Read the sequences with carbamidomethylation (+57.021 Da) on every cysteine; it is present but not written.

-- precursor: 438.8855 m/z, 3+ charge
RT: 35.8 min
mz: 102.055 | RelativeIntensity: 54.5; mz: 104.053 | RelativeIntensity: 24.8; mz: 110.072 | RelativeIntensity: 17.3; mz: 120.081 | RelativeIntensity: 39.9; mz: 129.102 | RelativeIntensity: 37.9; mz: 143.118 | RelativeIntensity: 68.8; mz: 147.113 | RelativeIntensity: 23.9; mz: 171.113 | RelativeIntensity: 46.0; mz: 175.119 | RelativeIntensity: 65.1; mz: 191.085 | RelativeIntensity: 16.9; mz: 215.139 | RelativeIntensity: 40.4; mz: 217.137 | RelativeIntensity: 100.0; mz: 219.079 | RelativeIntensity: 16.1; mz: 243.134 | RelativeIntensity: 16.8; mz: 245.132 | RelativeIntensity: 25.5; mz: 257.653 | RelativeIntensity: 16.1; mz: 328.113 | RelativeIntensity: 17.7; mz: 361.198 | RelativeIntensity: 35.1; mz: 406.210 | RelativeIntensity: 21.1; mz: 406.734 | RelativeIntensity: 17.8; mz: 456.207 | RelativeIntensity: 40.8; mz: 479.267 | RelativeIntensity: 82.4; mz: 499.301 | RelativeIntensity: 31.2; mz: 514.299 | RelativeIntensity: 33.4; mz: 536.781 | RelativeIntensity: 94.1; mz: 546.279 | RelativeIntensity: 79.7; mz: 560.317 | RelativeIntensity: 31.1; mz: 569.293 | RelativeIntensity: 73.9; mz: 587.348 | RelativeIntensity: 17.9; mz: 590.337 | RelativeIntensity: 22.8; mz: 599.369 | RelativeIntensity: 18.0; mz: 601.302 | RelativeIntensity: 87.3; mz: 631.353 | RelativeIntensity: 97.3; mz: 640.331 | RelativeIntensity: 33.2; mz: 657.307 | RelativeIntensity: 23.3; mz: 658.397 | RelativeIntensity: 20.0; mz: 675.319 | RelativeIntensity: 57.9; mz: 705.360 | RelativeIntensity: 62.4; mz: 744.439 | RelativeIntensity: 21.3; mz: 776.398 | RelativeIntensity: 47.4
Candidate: KPDDIAEGQWR - 99%
Monoisotopic mass: 1313.6364 Da
Share of listed intensity explained: 30%
Bond coverage: 7 of 10
From protein: Lipopolysaccharide export system ATP-binding protein LptB (lptB, A0A3G8M760)
Protein positions: 30-40
Precursor neutral mass: 1313.635 Da
Ions assigned: 102.055 (imm E), 175.119 (y_1), 245.132 (y_3++), 328.113 (int(PDD)), 361.198 (y_2), 456.207 (b_4), 546.279 (y_4), 569.293 (b_5), 640.331 (b_6), 657.307 (y_5-H2O), 675.319 (y_5)

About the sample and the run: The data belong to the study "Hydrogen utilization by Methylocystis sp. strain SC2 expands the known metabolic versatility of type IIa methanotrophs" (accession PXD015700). The specimen is from Methylocystis hydrogenophila. Conditions of this sample: strain: SC2; material: cells. The protein sample was treated with trypsin for digestion. Acquisition instrument: Q Exactive.